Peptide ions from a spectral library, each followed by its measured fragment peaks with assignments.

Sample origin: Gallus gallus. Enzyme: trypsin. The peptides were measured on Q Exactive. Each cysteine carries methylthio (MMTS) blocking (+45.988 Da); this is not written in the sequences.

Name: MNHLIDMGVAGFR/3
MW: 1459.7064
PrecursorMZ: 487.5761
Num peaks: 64
104.0533 280 imm. M
110.0720 207 imm. H
116.0697 30
120.0810 281 imm. F
129.1007 298
133.0738 29
141.0701 40
143.1180 770
147.1130 67
158.0923 207 y1-NH3
171.1107 515
175.1191 240 y1
177.1020 71 internal-GF-CO
186.0956 85
199.1804 186 internal-LI-CO
205.0970 40 internal-GF
213.1599 79
219.1127 119
223.1541 39
227.1733 184 internal-LI
239.1728 50
244.1284 56
247.1263 86
252.1057 47
261.1554 201
284.1961 214
291.1645 34
305.1605 84 b5 2+
315.1758 30
318.1811 39
322.1809 53
326.2436 76
332.1917 211
344.1729 40
360.2284 48
362.1813 107 y3-NH3
365.1522 128
379.2088 414 y3
383.1495 362 b3
390.2121 74
393.1879 35
397.2779 35
433.2176 103 y4-NH3
450.2460 999 y4
468.2391 70 a4
479.2589 407 internal-HLID
496.2334 200 b4
549.3148 150 y5
578.3302 347
593.3057 45
606.3360 360 y6
609.3165 67 b5
677.3616 82
686.2368 28
691.4135 291
724.3448 169 b6
737.3740 49 y7
781.3663 56
790.4508 60
799.3210 51
804.4973 274
852.3975 29 y8
895.3831 36 b8-NH3
912.4080 147 b8
Estimated confidence: 0.99

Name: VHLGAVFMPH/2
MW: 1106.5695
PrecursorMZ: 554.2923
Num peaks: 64
102.0555 152
104.0535 174 imm. M
110.0717 834 imm. H
120.0811 590 imm. F
122.0097 179
129.0955 400
130.0829 175
136.0759 274
143.1019 129
147.1044 384
156.0770 579 y1
159.0842 274
164.1180 60
166.0613 502
171.1002 120
173.1186 138
175.1072 260
183.1263 69
185.1372 123
188.0708 382
197.1286 75
201.1070 127
203.1098 279
205.0973 170
207.0241 70
209.1399 201 a2
213.1237 83
215.1355 93
217.1127 83
220.1068 301
223.1553 128 internal-HL-CO
228.1329 75 internal-GAV
231.1093 84
235.1196 495 y2-H2O
237.1350 925 b2
240.1320 115
242.1587 93
244.1605 130
246.1819 143
249.1450 72
251.1495 131 internal-HL
253.1297 999 y2
258.1425 81
297.1641 69
306.1418 76
316.1140 65
326.1729 59
350.2190 223 b3
371.2282 70
384.1768 86 y3
440.2810 141
446.1541 131
478.2793 84 b5
504.7550 134 y9 2+
517.3362 143
526.2682 62
569.3250 71
577.3451 128 b6
616.4023 324
625.3475 61
724.4081 135 b7
758.3620 94 y7
830.4310 94
871.4447 79 y8
Estimated confidence: 0.99

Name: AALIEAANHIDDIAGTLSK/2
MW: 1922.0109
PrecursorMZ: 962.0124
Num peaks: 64
110.0715 114 imm. H
120.0809 230
129.1015 241 y1-H2O
130.0758 100
136.0757 98
143.0860 177
147.1128 235 y1
159.0896 218
185.1383 88
199.1641 150
201.1123 86
211.1427 155
216.1335 116 y2-H2O
227.1576 97
232.1398 116
234.1439 569 y2
256.1656 999 b3
263.0876 85
314.1725 90 internal-IEA
325.1717 81
341.2428 162
347.2294 277 y3
369.2491 217 b4
385.2090 183 internal-IEAA
427.2284 129
444.2190 146
448.2746 100 y4
456.2467 101
498.2921 191 b5
505.2992 222 y5
527.2834 114
569.3307 167 b6
576.3360 264 y6
617.8015 116 b12 2+
640.3629 85 b7
658.3544 92
689.4177 212 y7
713.3698 228 y14 2+
777.8917 204 y15 2+
804.4407 163 y8
834.4296 191 y16 2+
850.3997 86
891.4753 281 b9
919.4727 303 y9
953.0061 335 precursor-H2O 2+
966.4695 109
1004.5475 163 b10
1032.5569 300 y10
1119.5767 97 b11
1169.6125 312 y11
1215.6357 264
1234.6035 478 b12
1276.6766 95
1283.6573 360 y12
1347.6815 231 b13
1354.6927 332 y13
1418.7219 152 b14
1425.7280 313 y14
1475.7479 130 b15
1536.7551 111 y15-H2O
1554.7675 392 y15
1558.7831 160 b16-H2O
1576.7876 100 b16
1667.8369 86 y16
Estimated confidence: 0.99

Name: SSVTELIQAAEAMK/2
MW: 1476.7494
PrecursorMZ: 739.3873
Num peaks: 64
102.0553 207 imm. E
104.0534 184 imm. M
110.0716 356
120.0811 609
129.0950 460
130.0827 227
136.0759 999
143.1078 176
147.1058 612
155.0866 202
157.0895 165
159.1022 580
169.1194 208
171.1196 205
173.1192 181
175.1037 759
177.1022 189
183.1123 484
185.1306 281
187.1213 466
200.1077 573
201.1197 701
205.0971 138
213.1145 232
215.1368 171
227.1422 248
229.1176 261
231.0975 310
242.1488 269
244.1568 172
256.1292 405 b3-H2O
270.1454 158
272.1311 234
278.1537 200 y2
313.1864 134 internal-IQA
314.6728 178
344.1828 206 internal-TEL
349.1864 268 y3
355.1908 152
357.1779 245 b4-H2O
369.1810 141
375.1859 189 b4
392.1823 138
468.2098 145
478.2340 222 y4
486.2179 201 b5-H2O
531.2914 169
549.2712 320 y5
599.3033 143 b6-H2O
620.3087 361 y6
628.3418 881
635.3023 358
685.3610 253
731.3400 290 y7-NH3
748.3667 611 y7
791.4080 303
861.4475 688 y8
922.4511 251
974.5380 515 y9
1023.4866 152
1039.5833 200
1103.5732 330 y10
1123.5188 167
1204.6306 456 y11
Estimated confidence: 0.90

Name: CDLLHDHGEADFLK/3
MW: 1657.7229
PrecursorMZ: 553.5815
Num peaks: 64
101.0884 61
102.0554 89 imm. E
104.0533 75
110.0717 578 imm. H
120.0811 989 imm. F
122.0096 353 a1
129.0968 633
130.0834 573
132.0811 106
136.0759 999
141.0823 87
143.1071 72
147.1123 588 y1
159.0895 201
169.0828 184
171.0730 89
173.1152 68
175.1191 244
187.0909 269
189.0317 61
199.1782 130
201.1214 166
203.1023 88
213.1465 69
217.1107 154
219.0591 224
230.1272 126
233.1639 175
237.0453 165
242.1745 150
249.1574 317
251.1215 123
253.0934 291
258.1233 58
260.1946 175 y2
265.0313 175 b2
277.1544 85
283.1464 143
289.1876 109
341.2559 106
373.1463 85
407.2670 129 y3
452.2243 105
494.7280 57
510.1962 56
524.2610 103
584.7729 246 y10 2+
591.3600 86
593.3229 78 y5
618.2273 116
620.3418 72
626.7347 147 b11 2+
637.3441 110
641.3134 123 y11 2+
716.2414 174
752.3707 166
762.2787 114
779.3931 154 y7
829.3298 345
848.4544 167
875.3558 95
916.4490 154 y8
922.4799 260
1031.4714 101 y9
Estimated confidence: 0.99